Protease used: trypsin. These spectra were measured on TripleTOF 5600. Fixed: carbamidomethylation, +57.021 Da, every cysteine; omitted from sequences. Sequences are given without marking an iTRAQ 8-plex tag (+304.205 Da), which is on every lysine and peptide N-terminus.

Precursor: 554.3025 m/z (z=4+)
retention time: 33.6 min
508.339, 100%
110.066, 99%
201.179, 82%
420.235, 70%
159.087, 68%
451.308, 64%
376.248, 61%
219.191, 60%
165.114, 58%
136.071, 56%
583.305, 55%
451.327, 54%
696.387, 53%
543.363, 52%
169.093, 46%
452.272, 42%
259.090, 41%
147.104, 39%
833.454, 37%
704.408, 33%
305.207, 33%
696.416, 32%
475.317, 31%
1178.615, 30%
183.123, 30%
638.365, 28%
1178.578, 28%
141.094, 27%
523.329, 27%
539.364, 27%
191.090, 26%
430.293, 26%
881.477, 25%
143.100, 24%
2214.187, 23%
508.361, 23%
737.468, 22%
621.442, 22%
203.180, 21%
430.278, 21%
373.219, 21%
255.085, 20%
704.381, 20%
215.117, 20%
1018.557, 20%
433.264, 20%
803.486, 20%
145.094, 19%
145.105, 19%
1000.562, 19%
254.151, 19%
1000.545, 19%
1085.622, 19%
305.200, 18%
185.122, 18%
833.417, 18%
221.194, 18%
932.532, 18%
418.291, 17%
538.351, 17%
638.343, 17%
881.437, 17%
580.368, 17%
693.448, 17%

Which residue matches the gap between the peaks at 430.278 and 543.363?
The separation is 113.085, consistent with leucine or isoleucine (L/I) at residue mass 113.084.

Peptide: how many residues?
17 residues.

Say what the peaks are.
y4+ at 430.278 | y5+ at 543.363 | b1+ at 420.235 | b2+ at 583.305 | b3+ at 696.387 | b4+ at 833.454 | b5+ at 932.532 | b7+ at 1178.578

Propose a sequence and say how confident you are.
#1 DYIHVMDLADGHIAALR (confidence 99%)

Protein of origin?
UDP-glucose 4-epimerase (Ahy_A03g012521, A0A445DTQ4), residues 240 to 256; the same sequence is also encoded elsewhere (other genes: 1).

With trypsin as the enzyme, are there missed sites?
No site was missed.